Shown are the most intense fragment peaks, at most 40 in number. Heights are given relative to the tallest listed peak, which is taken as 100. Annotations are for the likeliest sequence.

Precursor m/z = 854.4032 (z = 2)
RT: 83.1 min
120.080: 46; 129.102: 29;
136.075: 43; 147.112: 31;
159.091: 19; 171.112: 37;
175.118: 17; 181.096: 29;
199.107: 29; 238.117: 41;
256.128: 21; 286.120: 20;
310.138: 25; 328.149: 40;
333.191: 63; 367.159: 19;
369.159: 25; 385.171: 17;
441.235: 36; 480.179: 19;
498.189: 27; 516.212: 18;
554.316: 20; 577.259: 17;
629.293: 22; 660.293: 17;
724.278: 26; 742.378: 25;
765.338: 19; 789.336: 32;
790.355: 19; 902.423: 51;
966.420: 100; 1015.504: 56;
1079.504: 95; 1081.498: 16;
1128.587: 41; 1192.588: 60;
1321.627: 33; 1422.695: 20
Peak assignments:
147.112	y1 +K
333.191	y2 +W
577.259	y4 +ED
966.420	y7 +IEM[+15.9949]
1079.504	y8 +L
1192.588	y9 +L
1321.627	y10 +E
286.120	b3 +MGP
516.212	b5 +TE
629.293	b6 +L
742.378	b7 +L
129.102	y1-H2O
660.293	y5-CH4SO
789.336	y6-CH4SO
902.423	y7-CH4SO
1015.504	y8-CH4SO
1128.587	y9-CH4SO
369.159	b4-H2O
171.112	PT-CO internal
181.096	PT-H2O internal
199.107	PT internal
238.117	GPT-H2O internal
256.128	GPT internal
310.138	PTE-H2O internal
328.149	PTE internal
385.171	GPTE internal
441.235	PTEL internal
554.316	PTELL internal
159.091	W immonium
Proposed sequence: MGPTELLIEM[+15.9949]EDWK
Confidence: 0.99
Molecular formula: C75H118N16O25S2 | Precursor error: +1.3 ppm | Cleavages seen: 8 of 13 | Protein's organism: Homo sapiens | Observed mass: 1706.792 Da

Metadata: Species of origin: Homo sapiens. Proteolysis: trypsin. The mass spectrometer used for acquisition was Q Exactive HF.